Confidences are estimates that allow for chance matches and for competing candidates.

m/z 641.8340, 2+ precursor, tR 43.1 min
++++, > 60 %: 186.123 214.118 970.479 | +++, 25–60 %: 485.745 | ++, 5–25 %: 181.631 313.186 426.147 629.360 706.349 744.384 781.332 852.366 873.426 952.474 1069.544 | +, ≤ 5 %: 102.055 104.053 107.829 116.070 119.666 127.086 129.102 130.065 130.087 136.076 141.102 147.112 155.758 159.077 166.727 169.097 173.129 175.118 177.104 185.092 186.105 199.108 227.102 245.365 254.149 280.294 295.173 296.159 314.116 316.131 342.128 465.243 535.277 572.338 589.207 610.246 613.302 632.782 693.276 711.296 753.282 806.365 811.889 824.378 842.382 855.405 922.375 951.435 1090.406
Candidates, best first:
1) NVVPEDGPNTLK [0.99]
PTMs: none; Molecular formula: C55H91N15O20; Theoretical neutral mass: 1281.6565 Da; Precursor mass error: -2.4 ppm; Matched intensity: 75%; Observed mass: 1281.653 Da; Specificity: one end was not made by the enzyme; Stretches of unproven order: N1-V2, P8-L11
Fragment annotation:
m/z 102.055: immonium E
m/z 129.102: y1-H2O
m/z 130.087: y1-NH3
m/z 147.112: y1
m/z 186.123: a2
m/z 199.108: internal-PE-CO
m/z 214.118: b2
m/z 227.102: internal-PE
m/z 295.173: b3-H2O
m/z 296.159: b3-NH3
m/z 313.186: b3
m/z 342.128: internal-PED
m/z 485.745: y9(2+)
m/z 535.277: y10(2+)
m/z 572.338: y5
m/z 610.246: internal-PEDGPN
m/z 629.360: y6
m/z 744.384: y7
m/z 873.426: y8
m/z 952.474: y9-H2O
m/z 970.479: y9
m/z 1069.544: y10

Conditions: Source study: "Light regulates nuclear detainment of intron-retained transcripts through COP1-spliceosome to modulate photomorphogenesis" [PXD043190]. Sample source (organism): Arabidopsis thaliana. Peptides were generated by digestion with trypsin. Acquisition details: instrument Orbitrap Fusion, fragmentation HCD.